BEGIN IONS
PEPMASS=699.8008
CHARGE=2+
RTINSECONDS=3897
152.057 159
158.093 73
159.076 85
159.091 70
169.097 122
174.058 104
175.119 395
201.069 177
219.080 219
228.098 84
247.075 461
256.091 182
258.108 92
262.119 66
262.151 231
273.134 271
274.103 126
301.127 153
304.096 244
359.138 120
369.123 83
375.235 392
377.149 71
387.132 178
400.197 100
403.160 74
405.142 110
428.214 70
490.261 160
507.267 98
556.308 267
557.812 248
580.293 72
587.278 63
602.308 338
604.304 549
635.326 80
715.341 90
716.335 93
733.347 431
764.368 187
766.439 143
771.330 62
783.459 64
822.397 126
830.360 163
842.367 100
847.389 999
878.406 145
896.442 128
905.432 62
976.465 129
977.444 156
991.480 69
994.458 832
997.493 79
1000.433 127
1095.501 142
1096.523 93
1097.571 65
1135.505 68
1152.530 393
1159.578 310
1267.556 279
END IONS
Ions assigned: y1 175.119, y2 262.151, y3 375.235, y4 490.261, y5 604.304, y6 733.347, y7 847.389, y8 994.458, y9 1095.501, y10 1152.530, y11 1267.556, b2 247.075, b3 304.096, b4 405.142, y1-NH3 158.093, y5-NH3 587.278, y6-H2O 715.341, y7-NH3 830.360, y10-NH3 1135.505, b4-H2O 387.132, a2 219.080, a4 377.149, GT internal 159.076, DGT-H2O internal 256.091, FN internal 262.119, DGT internal 274.103
Shortlist:
1. MDGTFNENDLSR (99%)
Cleavages seen: 11 of 11
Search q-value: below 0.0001
Protein match: Taurine--pyruvate aminotransferase (tpa, Q5LVM7)
Location: 1-12
Species: Ruegeria pomeroyi
Observed mass: 1397.587 Da

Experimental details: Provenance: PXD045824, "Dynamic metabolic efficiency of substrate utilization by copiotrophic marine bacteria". Organisms in this study: Alteromonas macleodii and Ruegeria pomeroyi DSS-3. Conditions of this sample: strain: DSS-3; material: cells; medium: glucose + acetate. Peptides were generated by digestion with trypsin. Measured on Orbitrap Fusion.